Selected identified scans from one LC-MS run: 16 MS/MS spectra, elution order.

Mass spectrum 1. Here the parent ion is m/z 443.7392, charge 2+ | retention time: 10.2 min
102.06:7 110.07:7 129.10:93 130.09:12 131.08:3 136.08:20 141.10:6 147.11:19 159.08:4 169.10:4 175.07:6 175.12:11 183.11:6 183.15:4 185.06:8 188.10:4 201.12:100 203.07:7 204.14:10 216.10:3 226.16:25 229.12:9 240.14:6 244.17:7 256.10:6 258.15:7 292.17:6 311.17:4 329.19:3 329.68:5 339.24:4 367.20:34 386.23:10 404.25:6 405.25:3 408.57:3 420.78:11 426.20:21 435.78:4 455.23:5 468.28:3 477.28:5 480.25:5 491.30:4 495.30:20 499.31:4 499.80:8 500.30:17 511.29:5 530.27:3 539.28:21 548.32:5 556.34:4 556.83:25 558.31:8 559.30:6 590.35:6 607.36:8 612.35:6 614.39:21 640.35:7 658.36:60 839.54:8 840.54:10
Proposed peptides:
1. DLYKYGK: confident
Fragment ions:
| m/z | ion |
|---|---|
| 129.10 | y1-H2O |
| 130.09 | y1-NH3 |
| 136.08 | imm Y |
| 147.11 | y1 |
| 201.12 | a2 |
| 204.14 | y2 |
| 229.12 | b2 |
| 329.68 | y5 2+ |
| 367.20 | y3 |
| 386.23 | y6 2+ |
| 405.25 | int LYK |
| 455.23 | int YKY |
| 477.28 | y4-H2O |
| 495.30 | y4 |
| 658.36 | y5 |

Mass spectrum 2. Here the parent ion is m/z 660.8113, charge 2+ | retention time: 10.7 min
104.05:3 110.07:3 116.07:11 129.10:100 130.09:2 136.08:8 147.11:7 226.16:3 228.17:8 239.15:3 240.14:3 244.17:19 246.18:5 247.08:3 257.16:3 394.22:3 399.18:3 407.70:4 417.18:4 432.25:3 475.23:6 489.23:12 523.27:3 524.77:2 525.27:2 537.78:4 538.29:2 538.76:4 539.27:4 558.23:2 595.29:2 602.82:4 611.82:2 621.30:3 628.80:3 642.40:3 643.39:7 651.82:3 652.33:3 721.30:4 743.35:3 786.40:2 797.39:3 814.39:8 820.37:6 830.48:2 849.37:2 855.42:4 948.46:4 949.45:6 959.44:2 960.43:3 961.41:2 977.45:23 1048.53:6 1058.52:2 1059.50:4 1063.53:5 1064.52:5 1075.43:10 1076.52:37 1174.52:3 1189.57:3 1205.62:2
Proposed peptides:
1. MDEDERIGEVK: fairly confident
Fragment ions:
| m/z | ion |
|---|---|
| 104.05 | imm M |
| 129.10 | y1-H2O |
| 130.09 | y1-NH3 |
| 147.11 | y1 |
| 228.17 | y2-H2O |
| 246.18 | y2 |
| 247.08 | b2 |
| 432.25 | y4 |
| 537.78 | y9 2+ |
| 595.29 | y10 2+ |
| 830.48 | y7 |
| 1075.43 | b9 |
| 1174.52 | b10 |
| 1189.57 | y10 |
Probably co-isolated: KQHEGYAYVKP/2 at m/z 660.34, with y1 116.07, y2 244.17, b2 257.16, b3 394.22, b4 523.27, b6 743.35, b7 814.39, b8 977.45, y9 1063.53, b9 1076.52

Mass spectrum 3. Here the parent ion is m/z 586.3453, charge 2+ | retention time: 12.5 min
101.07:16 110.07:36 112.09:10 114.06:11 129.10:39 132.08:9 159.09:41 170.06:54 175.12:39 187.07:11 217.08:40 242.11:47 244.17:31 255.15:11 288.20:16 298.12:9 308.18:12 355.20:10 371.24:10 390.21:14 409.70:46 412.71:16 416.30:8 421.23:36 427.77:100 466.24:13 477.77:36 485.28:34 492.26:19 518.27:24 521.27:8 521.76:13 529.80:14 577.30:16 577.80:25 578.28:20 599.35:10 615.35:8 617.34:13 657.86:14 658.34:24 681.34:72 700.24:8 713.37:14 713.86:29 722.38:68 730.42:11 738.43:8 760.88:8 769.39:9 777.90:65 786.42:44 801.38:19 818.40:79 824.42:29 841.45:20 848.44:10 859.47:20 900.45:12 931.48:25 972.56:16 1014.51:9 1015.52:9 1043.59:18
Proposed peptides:
1. KAIELANAVSR: fairly confident
Fragment ions:
| m/z | ion |
|---|---|
| 112.09 | imm R-NH3 |
| 175.12 | y1 |
| 421.23 | y8-H2O 2+ |
| 477.77 | y9-H2O 2+ |
| 617.34 | y6 |
| 730.42 | y7 |
| 841.45 | y8-H2O |
| 859.47 | y8 |
| 972.56 | y9 |
| 1043.59 | y10 |

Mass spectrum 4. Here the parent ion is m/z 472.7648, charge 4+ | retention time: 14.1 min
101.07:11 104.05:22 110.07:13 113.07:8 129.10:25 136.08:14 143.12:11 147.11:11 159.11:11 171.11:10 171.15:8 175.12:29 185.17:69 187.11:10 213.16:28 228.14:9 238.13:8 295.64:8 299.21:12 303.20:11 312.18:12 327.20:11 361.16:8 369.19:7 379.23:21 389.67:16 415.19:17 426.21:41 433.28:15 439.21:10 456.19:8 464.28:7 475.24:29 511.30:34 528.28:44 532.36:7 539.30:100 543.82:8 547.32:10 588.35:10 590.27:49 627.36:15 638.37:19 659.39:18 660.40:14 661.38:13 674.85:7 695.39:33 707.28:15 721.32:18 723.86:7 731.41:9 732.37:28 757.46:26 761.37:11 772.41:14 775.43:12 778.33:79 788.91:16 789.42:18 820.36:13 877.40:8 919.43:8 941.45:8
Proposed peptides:
1. IVVIDAGHGGPDPGAVGKTK: fairly confident
Fragment ions:
| m/z | ion |
|---|---|
| 110.07 | imm H |
| 129.10 | y1-H2O |
| 147.11 | y1 |
| 185.17 | a2 |
| 213.16 | b2 |
| 228.14 | int GAV |
| 379.23 | y8 2+ |
| 433.28 | y4 |
| 660.40 | y7 |
| 674.85 | y15 2+ |
| 723.86 | y16-NH3 2+ |
| 732.37 | y16 2+ |
| 757.46 | y8 |
| 788.91 | y17 2+ |
| 789.42 | y17 2+ M+1 |
Probably co-isolated: RPDGIVGMDYHR/3 at m/z 472.57, with y1 175.12, y2 312.18, b3 369.19, b4 426.21, y3 475.24, b5 539.30, y4 590.27, b6 638.37, b7 695.39, y5 721.32, y6 778.33, y7 877.40, b9 941.45

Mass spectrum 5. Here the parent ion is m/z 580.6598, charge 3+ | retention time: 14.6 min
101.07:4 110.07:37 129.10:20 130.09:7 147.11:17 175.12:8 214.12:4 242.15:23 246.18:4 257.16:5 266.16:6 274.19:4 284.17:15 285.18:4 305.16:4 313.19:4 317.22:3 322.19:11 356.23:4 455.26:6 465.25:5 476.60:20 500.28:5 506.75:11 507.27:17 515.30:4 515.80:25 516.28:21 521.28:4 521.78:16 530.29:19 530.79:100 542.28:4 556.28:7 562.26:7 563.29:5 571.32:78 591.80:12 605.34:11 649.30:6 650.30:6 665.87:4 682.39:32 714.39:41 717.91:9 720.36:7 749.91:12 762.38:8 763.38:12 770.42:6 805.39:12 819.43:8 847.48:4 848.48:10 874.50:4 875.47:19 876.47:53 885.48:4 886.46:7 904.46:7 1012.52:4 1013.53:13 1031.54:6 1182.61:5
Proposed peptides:
1. AGLAPQM(ox)RPDTVAVAVK: fairly confident
Fragment ions:
| m/z | ion |
|---|---|
| 101.07 | a2 |
| 129.10 | y1-H2O |
| 130.09 | y1-NH3 |
| 147.11 | y1 |
| 242.15 | b3 |
| 246.18 | y2 |
| 313.19 | b4 |
| 317.22 | y3 |
| 500.28 | y14 3+ |
| 521.28 | b6-NH3 |
| 665.87 | y12 2+ |
| 682.39 | y13-CH4SO 2+ |
| 714.39 | y13 2+ |
| 717.91 | y14-CH4SO 2+ |
| 749.91 | y14 2+ |

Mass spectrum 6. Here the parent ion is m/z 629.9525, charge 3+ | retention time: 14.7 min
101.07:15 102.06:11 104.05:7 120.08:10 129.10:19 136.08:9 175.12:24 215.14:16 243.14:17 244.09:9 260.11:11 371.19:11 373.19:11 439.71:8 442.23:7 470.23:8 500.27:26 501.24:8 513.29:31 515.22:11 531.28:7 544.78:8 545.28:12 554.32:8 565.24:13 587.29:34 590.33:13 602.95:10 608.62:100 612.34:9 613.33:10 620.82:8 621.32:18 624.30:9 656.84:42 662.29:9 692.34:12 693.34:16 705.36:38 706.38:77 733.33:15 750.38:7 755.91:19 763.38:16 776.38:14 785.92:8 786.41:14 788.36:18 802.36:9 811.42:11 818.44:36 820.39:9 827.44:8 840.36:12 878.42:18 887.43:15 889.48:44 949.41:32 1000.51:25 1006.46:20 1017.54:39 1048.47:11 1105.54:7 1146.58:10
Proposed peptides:
1. RQDDFASEVM(ox)KEM(ox)NR: confident
Fragment ions:
| m/z | ion |
|---|---|
| 101.07 | imm Q |
| 102.06 | imm E |
| 104.05 | imm M |
| 120.08 | imm F |
| 175.12 | y1 |
| 470.23 | y7 2+ |
| 501.24 | y4-CH4SO |
| 515.22 | b4 |
| 565.24 | y4 |
| 608.62 | p-CH4SO 3+ |
| 662.29 | b5 |
| 693.34 | y5 |
| 733.33 | b6 |
| 776.38 | y6-CH4SO |
| 802.36 | b7-H2O |
| 949.41 | b8 |
| 1048.47 | b9 |

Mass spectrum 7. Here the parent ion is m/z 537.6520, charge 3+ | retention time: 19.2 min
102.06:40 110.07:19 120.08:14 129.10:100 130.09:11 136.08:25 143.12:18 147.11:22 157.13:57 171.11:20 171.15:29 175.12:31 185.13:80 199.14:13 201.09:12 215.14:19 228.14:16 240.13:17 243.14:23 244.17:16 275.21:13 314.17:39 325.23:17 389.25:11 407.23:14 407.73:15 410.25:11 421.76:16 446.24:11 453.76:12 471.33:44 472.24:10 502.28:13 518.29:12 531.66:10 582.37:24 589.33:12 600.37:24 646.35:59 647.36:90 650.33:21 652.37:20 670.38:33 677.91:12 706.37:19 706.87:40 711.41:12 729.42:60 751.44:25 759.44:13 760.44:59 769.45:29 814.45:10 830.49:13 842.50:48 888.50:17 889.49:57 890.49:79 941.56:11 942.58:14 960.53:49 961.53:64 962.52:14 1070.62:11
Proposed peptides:
1. EKAVIEVLEEPVKK: confident
Fragment ions:
| m/z | ion |
|---|---|
| 102.06 | a1 |
| 129.10 | y1-H2O |
| 130.09 | y1-NH3 |
| 147.11 | y1 |
| 240.13 | b2-H2O |
| 275.21 | y2 |
| 325.23 | int PVK |
| 410.25 | b4-H2O |
| 421.76 | y7 2+ |
| 471.33 | y4 |
| 531.66 | p-H2O 3+ |
| 582.37 | y5-H2O |
| 600.37 | y5 |
| 652.37 | b6-H2O |
| 670.38 | b6 |
| 711.41 | y6-H2O |
| 729.42 | y6 |
| 751.44 | b7-H2O |
| 769.45 | b7 |
| 842.50 | y7 |
| 1070.62 | y9 |
Probably co-isolated: IAELGAEITR/2 at m/z 536.81, with y1 175.12, b2 185.13, b3 314.17, y3 389.25, y5 589.33, y7 759.44

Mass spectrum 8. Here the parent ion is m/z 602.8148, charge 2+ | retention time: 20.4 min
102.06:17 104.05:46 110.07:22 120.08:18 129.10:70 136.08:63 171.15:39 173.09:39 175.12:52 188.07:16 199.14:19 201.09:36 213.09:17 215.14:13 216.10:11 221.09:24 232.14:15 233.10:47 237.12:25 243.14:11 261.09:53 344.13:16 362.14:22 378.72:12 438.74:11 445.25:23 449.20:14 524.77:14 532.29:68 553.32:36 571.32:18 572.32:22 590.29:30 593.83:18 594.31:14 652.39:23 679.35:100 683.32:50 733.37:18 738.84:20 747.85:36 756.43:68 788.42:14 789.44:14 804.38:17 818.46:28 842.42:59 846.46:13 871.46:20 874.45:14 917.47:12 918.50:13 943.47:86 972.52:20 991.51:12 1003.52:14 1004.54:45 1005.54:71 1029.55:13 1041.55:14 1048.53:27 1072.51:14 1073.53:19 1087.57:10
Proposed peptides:
1. YGLDPQEAALK: fairly confident
Fragment ions:
| m/z | ion |
|---|---|
| 102.06 | imm E |
| 129.10 | y1-H2O |
| 136.08 | imm Y |
| 221.09 | b2 |
| 378.72 | y7 2+ |
| 449.20 | b4 |
| 594.31 | p-NH3 2+ |
| 756.43 | y7 |
| 871.46 | y8 |
| 1041.55 | y10 |
Probably co-isolated: METYFSGNVR/2 at m/z 602.28, with y1 175.12, b2 261.09, b3 362.14, y4 445.25, y5 532.29, y6 679.35, y7 842.42, y8 943.47, y9 1072.51

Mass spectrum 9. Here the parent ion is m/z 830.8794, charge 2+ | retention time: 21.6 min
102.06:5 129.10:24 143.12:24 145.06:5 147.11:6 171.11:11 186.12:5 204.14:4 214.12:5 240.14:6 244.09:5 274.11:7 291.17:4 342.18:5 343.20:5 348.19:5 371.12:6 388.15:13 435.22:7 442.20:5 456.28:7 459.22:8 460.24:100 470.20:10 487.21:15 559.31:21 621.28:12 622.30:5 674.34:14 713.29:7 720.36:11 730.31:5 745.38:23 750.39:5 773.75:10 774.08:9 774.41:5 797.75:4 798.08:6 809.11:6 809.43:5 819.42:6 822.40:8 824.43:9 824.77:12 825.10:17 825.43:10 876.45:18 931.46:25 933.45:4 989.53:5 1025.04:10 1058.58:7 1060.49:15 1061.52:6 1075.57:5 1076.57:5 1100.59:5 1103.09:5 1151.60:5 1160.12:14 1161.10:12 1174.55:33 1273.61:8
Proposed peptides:
1. SGENVNEWADVPSEK: confident
Fragment ions:
| m/z | ion |
|---|---|
| 102.06 | imm E |
| 129.10 | y1-H2O |
| 145.06 | b2 |
| 147.11 | y1 |
| 186.12 | int NV-CO |
| 214.12 | int NV |
| 244.09 | int EN |
| 274.11 | b3 |
| 371.12 | b4-NH3 |
| 388.15 | b4 |
| 459.22 | a5 |
| 460.24 | y4 |
| 470.20 | b5-NH3 |
| 487.21 | b5 |
| 559.31 | y5 |
| 674.34 | y6 |
| 713.29 | b7-NH3 |
| 730.31 | b7 |
| 745.38 | y7 |
| 931.46 | y8 |
| 1060.49 | y9 |
| 1174.55 | y10 |
| 1273.61 | y11 |
Probably co-isolated: AVNGVNFRLEKGQSLGVVGESGSGK/3 at m/z 830.45, with b2 171.11, y2 204.14, y3 291.17, b4 342.18, y4 348.19, y5 435.22, y7 621.28, y8 720.36, y9 819.42, y10 876.45, y11 989.53, y12 1076.57, b10 1100.59

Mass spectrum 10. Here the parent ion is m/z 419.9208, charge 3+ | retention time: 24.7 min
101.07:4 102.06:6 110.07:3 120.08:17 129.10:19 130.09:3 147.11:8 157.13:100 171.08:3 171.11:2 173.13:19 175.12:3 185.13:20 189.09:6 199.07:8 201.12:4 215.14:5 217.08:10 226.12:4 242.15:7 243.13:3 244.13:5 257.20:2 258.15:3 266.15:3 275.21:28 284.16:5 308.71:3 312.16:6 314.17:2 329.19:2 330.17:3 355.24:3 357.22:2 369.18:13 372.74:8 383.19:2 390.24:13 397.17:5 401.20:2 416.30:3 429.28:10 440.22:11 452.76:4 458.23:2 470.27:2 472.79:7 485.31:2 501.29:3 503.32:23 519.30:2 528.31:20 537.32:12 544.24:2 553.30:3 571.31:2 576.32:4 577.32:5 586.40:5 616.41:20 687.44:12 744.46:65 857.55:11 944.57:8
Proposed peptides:
1. AIESIGAILDKK: confident
Fragment ions:
| m/z | ion |
|---|---|
| 102.06 | imm E |
| 129.10 | y1-H2O |
| 130.09 | y1-NH3 |
| 147.11 | y1 |
| 157.13 | a2 |
| 171.11 | int IG |
| 173.13 | int SI-CO |
| 185.13 | b2 |
| 189.09 | int ES-CO |
| 199.07 | int ES-H2O |
| 201.12 | int SI |
| 215.14 | int IE-CO |
| 217.08 | int ES |
| 242.15 | int IGA |
| 243.13 | int IE |
| 244.13 | int DK |
| 257.20 | y2-H2O |
| 258.15 | int SIG |
| 275.21 | y2 |
| 308.71 | y5 2+ |
| 312.16 | int IES-H2O |
| 314.17 | b3 |
| 329.19 | int SIGA |
| 330.17 | int IES |
| 355.24 | int IGAI |
| 372.74 | y7 2+ |
| 383.19 | b4-H2O |
| 390.24 | y3 |
| 401.20 | b4 |
| 429.28 | y8 2+ |
| 472.79 | y9 2+ |
| 485.31 | y4-H2O |
| 503.32 | y4 |
| 528.31 | y10-H2O 2+ |
| 537.32 | y10 2+ |
| 553.30 | b6-H2O |
| 571.31 | b6 |
| 616.41 | y5 |
| 687.44 | y6 |
| 744.46 | y7 |
| 857.55 | y8 |
| 944.57 | y9 |

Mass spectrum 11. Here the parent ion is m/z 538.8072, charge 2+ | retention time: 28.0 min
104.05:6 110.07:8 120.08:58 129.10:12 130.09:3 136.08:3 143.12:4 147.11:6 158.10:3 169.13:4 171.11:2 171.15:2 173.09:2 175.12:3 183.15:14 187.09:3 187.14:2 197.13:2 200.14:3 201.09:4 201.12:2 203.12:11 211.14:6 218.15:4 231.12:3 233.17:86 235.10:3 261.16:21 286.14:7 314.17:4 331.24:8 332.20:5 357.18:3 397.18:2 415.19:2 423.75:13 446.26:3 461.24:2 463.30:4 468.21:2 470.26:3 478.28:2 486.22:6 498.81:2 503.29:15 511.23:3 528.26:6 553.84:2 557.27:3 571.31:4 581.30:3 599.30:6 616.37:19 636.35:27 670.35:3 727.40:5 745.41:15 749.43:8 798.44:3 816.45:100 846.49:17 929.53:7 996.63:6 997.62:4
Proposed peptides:
1. FIAELGDLAK: confident
Fragment ions:
| m/z | ion |
|---|---|
| 120.08 | imm F |
| 129.10 | y1-H2O |
| 130.09 | y1-NH3 |
| 143.12 | int LG-CO |
| 147.11 | y1 |
| 171.11 | int LG |
| 173.09 | int AE-CO |
| 200.14 | y2-H2O |
| 201.09 | int AE |
| 201.12 | y2-NH3 |
| 218.15 | y2 |
| 233.17 | a2 |
| 261.16 | b2 |
| 286.14 | int LGD |
| 314.17 | int IAE |
| 331.24 | y3 |
| 332.20 | b3 |
| 357.18 | int GDLA |
| 415.19 | int ELGD |
| 446.26 | y4 |
| 461.24 | b4 |
| 503.29 | y5 |
| 616.37 | y6 |
| 727.40 | y7-H2O |
| 745.41 | y7 |
| 798.44 | y8-H2O |
| 816.45 | y8 |
| 929.53 | y9 |

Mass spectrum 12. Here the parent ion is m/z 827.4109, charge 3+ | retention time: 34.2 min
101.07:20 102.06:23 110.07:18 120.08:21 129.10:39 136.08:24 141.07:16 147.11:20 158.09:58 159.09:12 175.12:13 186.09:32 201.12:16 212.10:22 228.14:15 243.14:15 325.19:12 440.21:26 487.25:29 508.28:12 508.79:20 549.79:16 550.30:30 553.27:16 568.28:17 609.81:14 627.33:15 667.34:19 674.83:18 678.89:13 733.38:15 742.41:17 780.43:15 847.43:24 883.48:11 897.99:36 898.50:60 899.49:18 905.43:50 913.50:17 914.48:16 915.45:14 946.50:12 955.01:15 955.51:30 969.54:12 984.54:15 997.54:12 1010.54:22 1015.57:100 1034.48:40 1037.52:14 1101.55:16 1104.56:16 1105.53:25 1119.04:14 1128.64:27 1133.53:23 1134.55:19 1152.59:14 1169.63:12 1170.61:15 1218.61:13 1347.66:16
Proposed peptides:
1. GWGAFREPGFLEVEGDTDQLEK: fairly confident
Fragment ions:
| m/z | ion |
|---|---|
| 101.07 | imm Q |
| 102.06 | imm E |
| 120.08 | imm F |
| 129.10 | y1-H2O |
| 147.11 | y1 |
| 159.09 | imm W |
| 553.27 | b10 2+ |
| 609.81 | b11 2+ |
| 733.38 | y6 |
| 905.43 | y8 |
| 1034.48 | y9 |
| 1105.53 | b10 |
| 1119.04 | y20 2+ |
| 1133.53 | y10 |
| 1218.61 | b11 |
| 1347.66 | b12 |
Probably co-isolated: NATVDKLLNEAVQNPNLDQVIPTYHKIEK/4 at m/z 826.95, with b2 186.09, b7 742.41, b9 969.54, y8 1015.57, b11 1169.63

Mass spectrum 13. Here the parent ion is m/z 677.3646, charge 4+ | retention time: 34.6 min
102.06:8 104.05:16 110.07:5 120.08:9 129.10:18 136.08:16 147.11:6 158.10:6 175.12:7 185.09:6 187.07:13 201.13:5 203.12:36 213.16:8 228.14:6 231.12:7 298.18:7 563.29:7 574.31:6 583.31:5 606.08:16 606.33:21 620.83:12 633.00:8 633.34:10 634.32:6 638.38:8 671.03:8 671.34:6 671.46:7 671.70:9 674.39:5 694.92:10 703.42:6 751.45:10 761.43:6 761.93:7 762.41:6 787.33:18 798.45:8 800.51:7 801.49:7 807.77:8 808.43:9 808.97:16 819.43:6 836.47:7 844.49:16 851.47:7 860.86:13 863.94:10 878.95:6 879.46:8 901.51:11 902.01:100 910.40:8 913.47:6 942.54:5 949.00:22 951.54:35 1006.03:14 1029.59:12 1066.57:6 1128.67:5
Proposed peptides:
1. EGVPSIINPYDAHALEEAIRLRDK: fairly confident
Fragment ions:
| m/z | ion |
|---|---|
| 102.06 | a1 |
| 110.07 | imm H |
| 129.10 | y1-H2O |
| 136.08 | imm Y |
| 147.11 | y1 |
| 187.07 | b2 |
| 583.31 | b6 |
| 606.08 | y21 4+ |
| 606.33 | y21 4+ M+1 |
| 633.00 | y16 3+ |
| 671.03 | y17 3+ |
| 761.43 | y13 2+ |
| 761.93 | y13 2+ M+1 |
| 800.51 | y6 |
| 807.77 | y21 3+ |
| 949.00 | y16 2+ |
| 1006.03 | y17 2+ |

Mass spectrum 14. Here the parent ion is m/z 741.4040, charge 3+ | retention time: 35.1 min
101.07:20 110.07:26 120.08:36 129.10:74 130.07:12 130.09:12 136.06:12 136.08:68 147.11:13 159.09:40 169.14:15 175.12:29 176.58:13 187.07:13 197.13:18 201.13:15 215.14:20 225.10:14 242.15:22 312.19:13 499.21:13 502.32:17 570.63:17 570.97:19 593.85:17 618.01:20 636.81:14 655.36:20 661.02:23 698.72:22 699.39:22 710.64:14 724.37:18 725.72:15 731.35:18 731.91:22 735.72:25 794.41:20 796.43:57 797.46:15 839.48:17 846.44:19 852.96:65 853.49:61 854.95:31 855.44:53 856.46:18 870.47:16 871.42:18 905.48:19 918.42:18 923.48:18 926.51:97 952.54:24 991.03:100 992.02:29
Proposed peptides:
1. GAIEFLEEFKRGQGTLTLGR: fairly confident
Fragment ions:
| m/z | ion |
|---|---|
| 101.07 | a2 |
| 120.08 | imm F |
| 175.12 | y1 |
| 242.15 | b3 |
| 593.85 | y11 2+ |
| 661.02 | y17 3+ |
| 698.72 | y18 3+ |
| 731.91 | y13 2+ |
| 735.72 | p-NH3 3+ |
| 796.43 | y14 2+ |
| 852.96 | y15 2+ |
| 871.42 | b8-H2O |
| 926.51 | y16 2+ |
| 991.03 | y17 2+ |

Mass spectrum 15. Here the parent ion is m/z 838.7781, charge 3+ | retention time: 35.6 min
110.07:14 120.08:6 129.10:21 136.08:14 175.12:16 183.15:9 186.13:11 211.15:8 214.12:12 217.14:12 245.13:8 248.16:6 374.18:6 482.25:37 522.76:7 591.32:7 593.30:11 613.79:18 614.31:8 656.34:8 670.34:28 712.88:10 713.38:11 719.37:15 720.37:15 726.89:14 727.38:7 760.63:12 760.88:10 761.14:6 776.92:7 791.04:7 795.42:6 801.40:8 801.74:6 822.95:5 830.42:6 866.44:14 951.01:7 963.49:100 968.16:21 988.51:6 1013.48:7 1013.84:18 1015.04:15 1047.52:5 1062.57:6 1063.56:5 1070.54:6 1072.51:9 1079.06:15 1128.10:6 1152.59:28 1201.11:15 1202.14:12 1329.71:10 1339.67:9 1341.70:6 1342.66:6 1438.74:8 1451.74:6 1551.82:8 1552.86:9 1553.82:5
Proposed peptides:
1. IPFEGEERNLPGLVPFQLSTDR: confident
Fragment ions:
| m/z | ion |
|---|---|
| 120.08 | imm F |
| 175.12 | y1 |
| 183.15 | a2 |
| 211.15 | b2 |
| 217.14 | int PF-CO |
| 245.13 | int PF |
| 374.18 | y3-NH3 |
| 482.25 | y8 2+ |
| 591.32 | y5 |
| 593.30 | b10 2+ |
| 670.34 | b12 2+ |
| 713.38 | y13-NH3 2+ |
| 719.37 | y6 |
| 726.89 | b13 2+ |
| 866.44 | y7 |
| 963.49 | y8 |
| 1062.57 | y9 |
| 1070.54 | y19-NH3 2+ |
| 1072.51 | b9 |
| 1079.06 | y19 2+ |
| 1152.59 | y20 2+ |
| 1201.11 | y21 2+ |
| 1329.71 | y12 |
| 1339.67 | b12 |
| 1551.82 | b14 |

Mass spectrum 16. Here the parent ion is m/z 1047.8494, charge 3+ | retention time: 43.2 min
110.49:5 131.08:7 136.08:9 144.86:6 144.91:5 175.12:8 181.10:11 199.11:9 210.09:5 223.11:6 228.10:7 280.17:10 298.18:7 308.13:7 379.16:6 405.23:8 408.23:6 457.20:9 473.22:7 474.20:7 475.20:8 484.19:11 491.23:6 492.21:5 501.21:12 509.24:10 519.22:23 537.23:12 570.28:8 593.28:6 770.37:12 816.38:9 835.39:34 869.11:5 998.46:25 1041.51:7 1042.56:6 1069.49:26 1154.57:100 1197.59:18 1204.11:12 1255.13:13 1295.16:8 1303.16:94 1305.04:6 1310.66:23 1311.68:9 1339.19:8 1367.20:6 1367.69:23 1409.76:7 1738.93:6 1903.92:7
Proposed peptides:
1. GTSYGAPTVPETELAEEVLKAYPSMDMVR: fairly confident
Fragment ions:
| m/z | ion |
|---|---|
| 131.08 | a2 |
| 136.08 | imm Y |
| 175.12 | y1 |
| 181.10 | int PT-H2O |
| 199.11 | int PT |
| 228.10 | b3-H2O |
| 280.17 | int PTV-H2O |
| 298.18 | int PTV |
| 308.13 | int SYG |
| 405.23 | y3 |
| 457.20 | int PETE |
| 509.24 | a6 |
| 519.22 | b6-H2O |
| 537.23 | b6 |
| 570.28 | int PETEL |
| 816.38 | b9-H2O |
| 835.39 | y7 |
| 998.46 | y8 |
| 1041.51 | y18 2+ |
| 1069.49 | y9 |
| 1154.57 | y20 2+ |
| 1197.59 | y10 |
| 1204.11 | y21 2+ |
| 1303.16 | y23 2+ |
| 1310.66 | y11 |
| 1367.20 | y25 2+ |

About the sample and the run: Sample source (organism): Acididesulfobacillus acetoxydans. Conditions of this sample: strain: DSM 29876; material: cells; medium: anoxic basal medium with glycerol and yeast extract; time: mid-exponential phase; treatment: nitrate as electron acceptor (20 mM nitrate). Enzymatic digestion was performed using trypsin. Mass spectrometer: Orbitrap Exploris 480. Fragmentation method: HCD.